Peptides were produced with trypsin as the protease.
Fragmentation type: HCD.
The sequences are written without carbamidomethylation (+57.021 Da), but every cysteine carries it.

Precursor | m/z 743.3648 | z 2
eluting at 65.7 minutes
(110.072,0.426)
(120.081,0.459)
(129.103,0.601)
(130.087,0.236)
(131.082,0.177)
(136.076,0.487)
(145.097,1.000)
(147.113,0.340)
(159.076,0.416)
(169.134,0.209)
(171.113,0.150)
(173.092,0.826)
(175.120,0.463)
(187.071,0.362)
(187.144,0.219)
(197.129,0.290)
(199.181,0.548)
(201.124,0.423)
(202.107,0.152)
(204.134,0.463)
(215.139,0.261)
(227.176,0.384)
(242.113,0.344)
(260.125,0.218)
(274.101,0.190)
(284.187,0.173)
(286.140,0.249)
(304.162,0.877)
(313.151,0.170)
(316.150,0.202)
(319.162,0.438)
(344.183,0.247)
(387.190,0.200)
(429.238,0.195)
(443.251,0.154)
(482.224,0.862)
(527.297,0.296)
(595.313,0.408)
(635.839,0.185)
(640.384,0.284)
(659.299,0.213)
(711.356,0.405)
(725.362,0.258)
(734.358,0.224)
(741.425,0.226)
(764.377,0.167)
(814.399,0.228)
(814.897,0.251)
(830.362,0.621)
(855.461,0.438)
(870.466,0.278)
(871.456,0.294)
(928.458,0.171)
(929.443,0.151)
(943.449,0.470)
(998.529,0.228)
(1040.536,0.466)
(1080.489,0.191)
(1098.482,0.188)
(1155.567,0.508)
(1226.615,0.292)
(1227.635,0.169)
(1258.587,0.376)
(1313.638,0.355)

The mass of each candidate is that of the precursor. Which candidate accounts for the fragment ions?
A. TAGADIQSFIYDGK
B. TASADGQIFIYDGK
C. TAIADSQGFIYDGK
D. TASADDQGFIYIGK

Best fit: B

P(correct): 99%
Annotation: a2 (145.097) | y4 (482.224) | b2 (173.092) | y1-H2O (129.103) | y10 (1155.567) | Imm-Y (136.076) | y9 (1040.536) | y2 (204.134) | Imm-F (120.081) | y3 (319.162) | y7 (855.461) | internal AS (159.076) | y5 (595.313) | internal AD (187.071) | y12 (1313.638) | b3-H2O (242.113) | y1 (147.113) | y11 (1226.615) | y1-NH3 (130.087) | precursor-H2O²⁺ (734.358) | b3 (260.125) | internal SAD (274.101) | internal AS-CO (131.082) | b4-H2O (313.151)